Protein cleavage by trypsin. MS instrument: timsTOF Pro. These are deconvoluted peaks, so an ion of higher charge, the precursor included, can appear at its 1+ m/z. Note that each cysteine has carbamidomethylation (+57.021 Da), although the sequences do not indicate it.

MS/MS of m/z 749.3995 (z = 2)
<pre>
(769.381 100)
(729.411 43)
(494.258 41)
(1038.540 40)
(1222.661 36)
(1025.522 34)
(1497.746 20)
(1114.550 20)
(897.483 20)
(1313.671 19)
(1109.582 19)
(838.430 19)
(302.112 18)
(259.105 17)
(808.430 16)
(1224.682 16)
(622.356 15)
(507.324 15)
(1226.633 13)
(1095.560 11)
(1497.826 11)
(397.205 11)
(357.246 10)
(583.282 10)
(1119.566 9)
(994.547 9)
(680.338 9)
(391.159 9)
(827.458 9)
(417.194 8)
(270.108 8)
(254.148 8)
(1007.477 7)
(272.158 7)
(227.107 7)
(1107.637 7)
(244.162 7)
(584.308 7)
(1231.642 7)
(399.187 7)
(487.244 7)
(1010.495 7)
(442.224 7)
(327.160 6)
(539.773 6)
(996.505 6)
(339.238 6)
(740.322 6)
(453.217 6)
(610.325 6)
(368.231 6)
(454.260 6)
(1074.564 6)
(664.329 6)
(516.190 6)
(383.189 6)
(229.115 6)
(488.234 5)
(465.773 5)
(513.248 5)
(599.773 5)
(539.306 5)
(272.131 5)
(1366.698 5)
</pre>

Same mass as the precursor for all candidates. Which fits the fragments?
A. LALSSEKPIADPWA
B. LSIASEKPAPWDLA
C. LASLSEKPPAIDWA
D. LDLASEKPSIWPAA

Choice C, LASLSEKPPAIDWA.

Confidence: 99%
Peak labels: 244.162: a_3, 254.148: b_3-H2O, 272.158: b_3, 391.159: y_3, 397.205: int(PAID), 417.194: int(SLSE), 442.224: int(SEKP), 454.260: b_5-H2O, 494.258: int(PPAID), 583.282: int(PAIDW), 680.338: int(PPAIDW), 729.411: b_7, 769.381: y_7, 897.483: y_8, 994.547: b_10, 1107.637: b_11, 1222.661: b_12, 1226.633: y_11, 1313.671: y_12, 1366.698: y_13-H2O